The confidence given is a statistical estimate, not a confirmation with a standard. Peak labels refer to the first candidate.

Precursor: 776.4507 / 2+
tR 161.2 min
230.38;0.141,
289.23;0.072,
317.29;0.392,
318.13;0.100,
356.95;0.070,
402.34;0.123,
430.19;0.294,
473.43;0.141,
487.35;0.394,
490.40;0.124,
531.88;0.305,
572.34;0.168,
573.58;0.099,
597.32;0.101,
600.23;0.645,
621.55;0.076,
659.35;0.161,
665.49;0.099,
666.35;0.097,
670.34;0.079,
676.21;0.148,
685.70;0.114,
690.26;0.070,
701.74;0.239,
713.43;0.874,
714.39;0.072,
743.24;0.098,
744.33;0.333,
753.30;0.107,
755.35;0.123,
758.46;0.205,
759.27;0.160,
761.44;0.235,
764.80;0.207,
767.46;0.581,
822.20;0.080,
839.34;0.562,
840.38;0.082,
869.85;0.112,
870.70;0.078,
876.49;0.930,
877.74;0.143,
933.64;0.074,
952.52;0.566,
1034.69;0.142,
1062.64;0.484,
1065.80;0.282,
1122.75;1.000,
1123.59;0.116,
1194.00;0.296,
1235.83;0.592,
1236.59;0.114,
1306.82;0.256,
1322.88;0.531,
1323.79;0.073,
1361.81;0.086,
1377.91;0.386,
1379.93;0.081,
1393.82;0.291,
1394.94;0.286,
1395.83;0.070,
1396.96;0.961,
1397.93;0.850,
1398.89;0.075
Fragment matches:
1122.75	y9
876.49	b6
713.43	b5
600.23	b4
1235.83	y10
767.46	parent-H2O²⁺
952.52	y7
839.34	y6
1062.64	b7
487.35	b3
317.29	b1
1377.91	b10
430.19	b2
1065.80	y8
1306.82	b9
572.34	a4
659.35	y5-NH3
676.21	y5
1034.69	a7
473.43	y4-NH3
490.40	y4
402.34	a2
1123.59	y9 13C
840.38	y6 13C
714.39	b5 13C
289.23	a1
Sequence: (+229.16)-SIGLLYWMLAR
Confidence in the match: very strong
Modifications: a TMT 6/10/11-plex tag on the N-terminus | Formula: C71[13C]4H119N16[15N]O16S | Backbone bonds with an ion: 9 of 10

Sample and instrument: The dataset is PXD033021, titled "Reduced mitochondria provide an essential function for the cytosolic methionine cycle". Sample from Paratrimastix pyriformis. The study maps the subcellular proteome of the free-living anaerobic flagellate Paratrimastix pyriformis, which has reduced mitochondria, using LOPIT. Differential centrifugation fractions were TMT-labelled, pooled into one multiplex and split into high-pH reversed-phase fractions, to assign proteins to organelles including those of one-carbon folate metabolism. Recorded for this sample: material: cells; tmt channels: differential centrifugation subcellular fractions (LOPIT). Peptides were produced with trypsin as the protease. Acquisition: CID on Orbitrap Fusion. Fragments were measured at unit resolution, so match them within 0.5 m/z.